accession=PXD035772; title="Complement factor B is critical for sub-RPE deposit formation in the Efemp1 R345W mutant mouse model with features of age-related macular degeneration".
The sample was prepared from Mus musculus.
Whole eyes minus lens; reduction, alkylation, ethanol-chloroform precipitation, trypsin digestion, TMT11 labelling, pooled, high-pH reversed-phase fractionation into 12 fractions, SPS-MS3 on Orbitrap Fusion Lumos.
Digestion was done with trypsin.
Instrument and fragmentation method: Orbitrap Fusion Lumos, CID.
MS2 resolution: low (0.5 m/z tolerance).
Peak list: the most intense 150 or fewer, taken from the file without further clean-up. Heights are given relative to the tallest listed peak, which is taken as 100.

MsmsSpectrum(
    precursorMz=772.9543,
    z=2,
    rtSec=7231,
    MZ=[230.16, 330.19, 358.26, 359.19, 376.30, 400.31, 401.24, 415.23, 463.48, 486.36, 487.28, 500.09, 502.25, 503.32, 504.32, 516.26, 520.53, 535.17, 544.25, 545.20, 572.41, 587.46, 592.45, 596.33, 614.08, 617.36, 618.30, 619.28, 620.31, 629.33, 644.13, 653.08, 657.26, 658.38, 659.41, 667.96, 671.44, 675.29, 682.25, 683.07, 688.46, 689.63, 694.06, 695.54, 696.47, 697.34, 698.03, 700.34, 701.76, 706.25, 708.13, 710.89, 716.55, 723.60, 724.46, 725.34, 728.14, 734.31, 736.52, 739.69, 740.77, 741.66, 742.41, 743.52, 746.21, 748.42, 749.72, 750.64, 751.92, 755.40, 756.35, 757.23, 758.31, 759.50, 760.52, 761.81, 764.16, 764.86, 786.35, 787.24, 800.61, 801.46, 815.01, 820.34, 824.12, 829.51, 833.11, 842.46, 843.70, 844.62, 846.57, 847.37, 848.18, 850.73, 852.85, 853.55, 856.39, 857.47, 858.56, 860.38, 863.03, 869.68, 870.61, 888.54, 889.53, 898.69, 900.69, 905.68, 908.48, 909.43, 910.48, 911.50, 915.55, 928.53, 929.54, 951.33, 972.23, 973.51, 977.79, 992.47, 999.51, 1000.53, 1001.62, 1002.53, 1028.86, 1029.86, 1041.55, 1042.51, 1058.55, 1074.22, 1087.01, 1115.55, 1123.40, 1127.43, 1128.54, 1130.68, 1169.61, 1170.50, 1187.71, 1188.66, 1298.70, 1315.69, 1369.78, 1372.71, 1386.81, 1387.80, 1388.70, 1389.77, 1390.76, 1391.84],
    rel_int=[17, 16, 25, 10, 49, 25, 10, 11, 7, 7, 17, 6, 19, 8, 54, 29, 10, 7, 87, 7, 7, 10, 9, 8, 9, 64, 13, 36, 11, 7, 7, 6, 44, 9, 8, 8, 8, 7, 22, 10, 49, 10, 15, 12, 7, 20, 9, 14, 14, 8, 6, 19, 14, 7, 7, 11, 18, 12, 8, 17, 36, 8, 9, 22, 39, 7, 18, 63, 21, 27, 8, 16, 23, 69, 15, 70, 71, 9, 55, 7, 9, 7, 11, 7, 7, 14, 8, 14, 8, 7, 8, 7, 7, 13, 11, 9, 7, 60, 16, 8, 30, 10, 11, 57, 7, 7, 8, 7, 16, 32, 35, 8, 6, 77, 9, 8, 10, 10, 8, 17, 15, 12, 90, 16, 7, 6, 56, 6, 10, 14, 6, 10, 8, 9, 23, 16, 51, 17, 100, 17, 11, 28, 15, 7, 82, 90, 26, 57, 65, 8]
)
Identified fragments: 376.30 (y1 +K[+229.1629]) | 504.32 (y2 +Q) | 617.36 (y3 +L) | 688.46 (y4 +A) | 759.50 (y5 +A) | 888.54 (y6 +E) | 1001.62 (y7 +L) | 1130.68 (y8 +E) | 1187.71 (y9 +G) | 358.26 (b1 +[+229.1629]-Q) | 415.23 (b2 +G) | 544.25 (b3 +E) | 657.26 (b4 +L) | 786.35 (b5 +E) | 857.47 (b6 +A) | 928.53 (b7 +A) | 1041.55 (b8 +L) | 1169.61 (b9 +Q) | 486.36 (y2-H2O) | 487.28 (y2-NH3) | 671.44 (y4-NH3) | 910.48 (b7-H2O) | 330.19 (a1) | 516.26 (a3) | 629.33 (a4) | 764.16 (prec-H2O(2+)) | 545.20 (b3+i) | 618.30 (y3+i) | 658.38 (b4+i) | 689.63 (y4+i) | 760.52 (y5+i) | 787.24 (b5+i) | 858.56 (b6+i) | 889.53 (y6+i) | 929.54 (b7+i) | 1002.53 (y7+i) | 1042.51 (b8+i) | 1170.50 (b9+i) | 1188.66 (y9+i)
Peptide call: [+229.1629]-QGELEAALQK[+229.1629]
Est. probability: 99%
PTMs: a TMT 6/10/11-plex tag on the N-terminus and a TMT 6/10/11-plex tag on K10; Chemical formula: C62[13C]8H119N15[15N]2O21; Theoretical neutral mass: 1543.8976 Da; Mass error: -2.3 ppm; Matched intensity: 44%; Cleavages seen: 9 of 9; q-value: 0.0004; Species: Mus musculus; Residues whose order the peaks leave open: none